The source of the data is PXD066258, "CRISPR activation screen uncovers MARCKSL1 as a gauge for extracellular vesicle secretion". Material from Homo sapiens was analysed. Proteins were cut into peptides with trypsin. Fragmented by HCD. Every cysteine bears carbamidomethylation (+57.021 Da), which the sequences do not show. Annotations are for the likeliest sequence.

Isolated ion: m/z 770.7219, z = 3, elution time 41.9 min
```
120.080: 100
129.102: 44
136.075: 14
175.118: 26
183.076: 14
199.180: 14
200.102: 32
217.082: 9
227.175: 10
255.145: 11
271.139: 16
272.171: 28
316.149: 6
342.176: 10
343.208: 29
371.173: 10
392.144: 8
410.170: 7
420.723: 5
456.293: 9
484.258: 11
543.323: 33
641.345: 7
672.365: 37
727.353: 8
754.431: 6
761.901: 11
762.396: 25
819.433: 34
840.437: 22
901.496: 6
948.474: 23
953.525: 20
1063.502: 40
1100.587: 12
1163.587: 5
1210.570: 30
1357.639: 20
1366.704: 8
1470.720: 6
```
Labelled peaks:
imm(F): 120.080
y9: 1063.502
y6: 672.365
y7: 819.433
y5: 543.323
b2: 200.102
y10: 1210.570
y3: 343.208
y2: 272.171
y1: 175.118
y8: 948.474
b8: 840.437
y11: 1357.639
b9: 953.525
b3: 271.139
b2-NH3: 183.076
IL-CO internal: 199.180
b10: 1100.587
y2-NH3: 255.145
PCIL internal: 484.258
b4: 342.176
PCI internal: 371.173
IL internal: 227.175
y4: 456.293
ES internal: 217.082
b7: 727.353
FDE internal: 392.144
FFD internal: 410.170
y12: 1470.720
b8++: 420.723
Plausible peptides:
1. AQAAKPCILFFDEFESIAPR, very high, 99%
Modified residues: only the fixed ones; Formula: C106H160N26O30S; Intensity explained: 83%; Bond coverage: 16 of 19; Taxon: Homo sapiens; Neutral mass: 2309.144 Da; Order taken from the database: A1-Q2, K5-C7